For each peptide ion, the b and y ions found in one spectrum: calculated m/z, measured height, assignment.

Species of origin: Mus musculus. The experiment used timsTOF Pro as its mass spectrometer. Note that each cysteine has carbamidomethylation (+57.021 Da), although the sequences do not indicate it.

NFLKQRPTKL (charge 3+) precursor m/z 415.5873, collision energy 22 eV
371.73: 274 "y6++";
375.20: 331 "b3+";
394.23: 288 "b6++";
435.78: 210 "y7++";
458.30: 160 "y4+";
492.32: 814 "y8++";
493.28: 384 "b8++";
557.33: 476 "b9++";
565.86: 999 "y9++";
614.40: 416 "y5+";
631.36: 75 "b5+";
742.46: 238 "y6+";
787.46: 348 "b6+";
870.55: 160 "y7+"

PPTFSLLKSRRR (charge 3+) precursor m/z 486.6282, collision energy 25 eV
296.16: 233 "b3+";
408.27: 280 "y6++";
443.23: 185 "b4+";
486.28: 508 "b9++";
487.32: 263 "y3+";
508.33: 306 "y8++";
574.35: 142 "y4+";
581.86: 400 "y9++";
632.39: 353 "y10++";
642.38: 344 "b11++";
680.91: 999 "y11++";
702.45: 56 "y5+";
815.53: 392 "y6+"

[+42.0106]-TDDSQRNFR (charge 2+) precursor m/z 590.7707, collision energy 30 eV
322.19: 868 "y2+";
374.12: 946 "b3+";
436.23: 999 "y3+";
461.15: 789 "b4+";
592.33: 118 "y4+";
745.31: 868 "b6+";
807.42: 289 "y6+";
859.35: 381 "b7+";
1006.42: 855 "b8+"

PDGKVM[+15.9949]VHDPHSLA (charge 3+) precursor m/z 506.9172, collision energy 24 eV
398.20: 126 "b4+";
427.23: 353 "y4+";
440.72: 444 "b8++";
497.27: 242 "b5+";
498.23: 999 "b9++";
511.74: 45 "y9++";
524.28: 353 "y5+";
546.76: 166 "b10++";
615.29: 368 "b11++";
625.32: 257 "y11++";
639.31: 308 "y6+";
644.31: 262 "b6+";
653.83: 293 "y12++";
658.81: 459 "b12++";
711.35: 197 "y13++";
776.37: 177 "y7+";
995.46: 232 "b9+"

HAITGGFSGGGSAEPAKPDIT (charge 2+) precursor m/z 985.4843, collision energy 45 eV
322.19: 455 "b3+";
423.24: 503 "b4+";
445.23: 999 "y4+";
480.26: 625 "b5+";
537.28: 536 "b6+";
573.32: 552 "y5+";
644.36: 333 "y6+";
684.35: 73 "b7+";
741.41: 503 "y7+";
771.38: 609 "b8+";
885.42: 252 "b10+";
942.44: 179 "b11+";
1028.53: 552 "y10+";
1029.47: 609 "b12+";
1100.51: 357 "b13+"

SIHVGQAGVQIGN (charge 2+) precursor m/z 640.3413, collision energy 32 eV
303.17: 680 "y3+";
338.18: 304 "b3+";
431.22: 622 "y4+";
437.25: 999 "b4+";
494.27: 666 "b5+";
622.33: 652 "b6+";
693.37: 898 "b7+";
750.39: 724 "b8+";
849.46: 927 "b9+";
977.52: 608 "b10+"

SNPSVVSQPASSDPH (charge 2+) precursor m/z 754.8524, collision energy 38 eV
368.16: 497 "y3+";
455.19: 251 "y4+";
485.24: 105 "b5+";
542.22: 257 "y5+";
584.30: 374 "b6+";
613.26: 228 "y6+";
671.34: 397 "b7+";
710.31: 999 "y7+";
799.39: 216 "b8+";
838.37: 333 "y8+";
925.40: 286 "y9+";
1024.47: 245 "y10+"

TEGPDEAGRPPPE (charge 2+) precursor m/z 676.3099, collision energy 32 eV
342.17: 999 "y3+";
439.22: 666 "y4+";
629.24: 416 "b6+";
652.34: 728 "y6+";
700.28: 302 "b7+";
723.38: 759 "y7+";
757.30: 541 "b8+";
852.42: 281 "y8+";
913.40: 687 "b9+";
967.45: 541 "y9+";
1010.45: 198 "b10+"

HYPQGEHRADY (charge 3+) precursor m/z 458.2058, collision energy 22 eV
301.13: 732 "b2+";
395.68: 999 "y6++";
398.18: 401 "b3+";
503.24: 338 "b8++";
524.25: 401 "y4+";
526.24: 559 "b4+";
536.74: 425 "y9++";
583.26: 574 "b5+";
596.27: 653 "b10++";
618.28: 590 "y10++";
661.31: 393 "y5+";
712.30: 330 "b6+";
790.35: 283 "y6+";
847.37: 275 "y7+";
849.36: 551 "b7+";
975.43: 354 "y8+";
1072.48: 220 "y9+"

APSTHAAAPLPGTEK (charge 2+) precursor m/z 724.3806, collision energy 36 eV
434.22: 999 "y4+";
494.24: 827 "b5+";
531.28: 516 "y5+";
565.27: 215 "b6+";
636.31: 644 "b7+";
707.35: 623 "b8+";
741.41: 258 "y7+";
804.40: 462 "b9+";
812.45: 569 "y8+";
883.49: 322 "y9+";
917.48: 601 "b10+"

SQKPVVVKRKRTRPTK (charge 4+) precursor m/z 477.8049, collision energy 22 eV
344.19: 451 "b3+";
345.21: 292 "y3+";
443.78: 987 "y7++";
540.31: 585 "b5+";
585.88: 463 "y9++";
602.36: 670 "y5+";
684.95: 865 "y11++";
734.48: 646 "y12++";
783.01: 999 "y13++"